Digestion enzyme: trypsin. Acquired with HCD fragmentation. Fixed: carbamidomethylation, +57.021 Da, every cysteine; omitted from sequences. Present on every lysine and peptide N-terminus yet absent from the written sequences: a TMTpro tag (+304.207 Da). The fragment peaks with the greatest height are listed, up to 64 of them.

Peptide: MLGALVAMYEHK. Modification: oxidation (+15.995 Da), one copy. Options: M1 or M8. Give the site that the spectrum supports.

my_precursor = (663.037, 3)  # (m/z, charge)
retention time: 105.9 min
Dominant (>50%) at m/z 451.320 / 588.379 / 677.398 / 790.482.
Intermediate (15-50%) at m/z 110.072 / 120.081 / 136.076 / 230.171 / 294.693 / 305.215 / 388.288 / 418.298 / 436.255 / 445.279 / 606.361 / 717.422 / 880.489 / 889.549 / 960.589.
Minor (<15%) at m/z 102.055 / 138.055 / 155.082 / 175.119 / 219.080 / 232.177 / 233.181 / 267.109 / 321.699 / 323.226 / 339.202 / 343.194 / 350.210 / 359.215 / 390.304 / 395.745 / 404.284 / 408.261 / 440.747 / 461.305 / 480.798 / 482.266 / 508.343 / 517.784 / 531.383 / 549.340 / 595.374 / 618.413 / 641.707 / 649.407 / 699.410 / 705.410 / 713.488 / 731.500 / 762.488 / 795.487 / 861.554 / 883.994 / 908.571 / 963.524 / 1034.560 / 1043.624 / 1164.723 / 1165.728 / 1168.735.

The modification is placed on M8, which gives MLGALVAM(ox)YEHK. b4 at 677.398, b5 at 790.482 and b6 at 889.549 can be matched with the modification on M8, but not with it on M1.

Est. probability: 99%
Matched peaks: y1 (451.320); y2 (588.379); y2++ (294.693); y3 (717.422); y3++ (359.215); y4 (880.489); y4++ (440.747); b1 (436.255); b2 (549.340); b3 (606.361); b4 (677.398); b5 (790.482); b6 (889.549); b7 (960.589); y3-H2O (699.410); y3-H2O++ (350.210); y5-CH4SO (963.524); y6-CH4SO (1034.560); b8-CH4SO (1043.624); a1 (408.261); a4 (649.407); a5 (762.488); a6 (861.554); parent-CH4SO+++ (641.707); AM(ox) internal (219.080); EH internal (267.109); E immonium (102.055); H immonium (110.072); Y immonium (136.076); whole tag (305.215)